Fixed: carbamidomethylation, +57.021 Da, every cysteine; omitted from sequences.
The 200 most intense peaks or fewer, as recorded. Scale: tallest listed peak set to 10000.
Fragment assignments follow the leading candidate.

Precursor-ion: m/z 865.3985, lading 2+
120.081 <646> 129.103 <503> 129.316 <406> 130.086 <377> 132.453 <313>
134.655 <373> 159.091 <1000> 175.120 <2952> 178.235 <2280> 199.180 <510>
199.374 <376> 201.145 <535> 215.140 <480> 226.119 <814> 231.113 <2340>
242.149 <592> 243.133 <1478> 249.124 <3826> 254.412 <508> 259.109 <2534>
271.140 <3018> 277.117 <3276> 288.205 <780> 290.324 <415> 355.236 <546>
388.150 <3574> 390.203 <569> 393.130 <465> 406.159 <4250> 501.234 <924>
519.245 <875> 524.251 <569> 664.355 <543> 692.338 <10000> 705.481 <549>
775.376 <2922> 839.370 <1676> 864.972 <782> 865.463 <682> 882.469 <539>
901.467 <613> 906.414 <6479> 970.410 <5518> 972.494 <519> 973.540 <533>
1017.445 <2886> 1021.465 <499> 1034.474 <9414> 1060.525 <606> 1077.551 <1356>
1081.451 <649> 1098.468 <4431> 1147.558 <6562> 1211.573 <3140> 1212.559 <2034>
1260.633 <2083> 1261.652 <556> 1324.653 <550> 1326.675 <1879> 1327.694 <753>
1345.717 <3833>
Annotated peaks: y1 +R (175.120), y4 +SFD (524.251), y6 +PA (692.338), y7 +M(ox) (839.370), y8 +M (970.410), y9 +Q (1098.468), y10 +L (1211.573), y11 +L (1324.653), b2 +EF (277.117), b3 +E (406.159), b4 +L (519.245), y7-CH4SO (775.376), y8-CH4SO (906.414), y9-CH4SO (1034.474), y9-NH3 (1081.451), y10-CH4SO (1147.558), b2-H2O (259.109), b3-H2O (388.150), b4-H2O (501.234), a2 (249.124), EL-CO internal (215.140), LQ internal (242.149), EL internal (243.133), LLQ internal (355.236), FEL internal (390.203), F immonium (120.081)
Shortlist:
1. EFELLQMM(ox)PASFDR, confident, 98%
Calculated mass: 1728.7851 Da
Precursor mass error: -1.5 ppm
Intensity explained: 68%
Cleavages seen: 9 of 13
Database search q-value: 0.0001
Order not shown by the fragments: E1-F2, P9-A10, S11-D13

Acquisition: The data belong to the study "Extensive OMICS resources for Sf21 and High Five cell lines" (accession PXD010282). The study covers Spodoptera frugiperda and Trichoplusia ni. Protease used: trypsin. Fragment m/z values are singly charged equivalents where a charge could be assigned, and as recorded otherwise.